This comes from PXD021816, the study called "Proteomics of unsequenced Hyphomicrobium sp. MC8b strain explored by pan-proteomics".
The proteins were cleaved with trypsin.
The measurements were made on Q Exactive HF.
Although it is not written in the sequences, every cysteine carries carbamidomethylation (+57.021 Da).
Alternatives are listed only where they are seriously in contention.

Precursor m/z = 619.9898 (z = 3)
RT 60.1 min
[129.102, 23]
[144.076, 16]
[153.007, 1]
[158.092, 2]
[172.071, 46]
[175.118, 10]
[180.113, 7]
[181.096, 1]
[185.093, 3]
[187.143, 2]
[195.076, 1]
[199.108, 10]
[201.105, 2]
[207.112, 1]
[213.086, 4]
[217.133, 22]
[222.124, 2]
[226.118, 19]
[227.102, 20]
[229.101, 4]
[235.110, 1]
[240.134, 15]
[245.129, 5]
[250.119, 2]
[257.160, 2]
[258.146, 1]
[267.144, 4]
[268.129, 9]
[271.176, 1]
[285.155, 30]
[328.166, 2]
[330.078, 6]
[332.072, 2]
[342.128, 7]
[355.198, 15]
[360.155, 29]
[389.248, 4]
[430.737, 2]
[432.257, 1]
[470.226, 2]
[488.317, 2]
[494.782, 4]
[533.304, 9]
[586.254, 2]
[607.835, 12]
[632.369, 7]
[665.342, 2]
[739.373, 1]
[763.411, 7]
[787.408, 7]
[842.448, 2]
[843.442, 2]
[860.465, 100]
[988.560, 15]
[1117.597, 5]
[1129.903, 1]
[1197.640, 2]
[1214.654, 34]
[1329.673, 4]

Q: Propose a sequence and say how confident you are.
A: NGIPFDPEKPMVTSGIR (99%)

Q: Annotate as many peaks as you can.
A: y1 175.118 | y4 432.257 | y5 533.304 | y6 632.369 | y7 763.411 | y8 860.465 | y8++ 430.737 | y9 988.560 | y9++ 494.782 | y10 1117.597 | y11 1214.654 | y11++ 607.835 | y12 1329.673 | y12++ 665.342 | y14++ 787.408 | b2 172.071 | b3 285.155 | y1-NH3 158.092 | y2-NH3 271.176 | y5-H2O++ 258.146 | y8-H2O 842.448 | y8-NH3 843.442 | y11-NH3 1197.640 | b3-H2O 267.144 | b3-NH3 268.129 | a2 144.076 | a3 257.160 | internal-DP-CO 185.093 | internal-PE-CO 199.108 | internal-PM-CO 201.105 | internal-DP 213.086 | internal-PF-CO 217.133 | internal-PE 227.102 | internal-PM 229.101 | internal-PF 245.129 | internal-PMV 328.166 | internal-DPE 342.128 | internal-PEK 355.198 | internal-PFD 360.155 | internal-DPEK 470.226 | internal-PFDPE 586.254

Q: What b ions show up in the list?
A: b2 and b3.

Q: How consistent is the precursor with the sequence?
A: The calculated value is m/z 619.9891, and the resulting error is +1.1 ppm.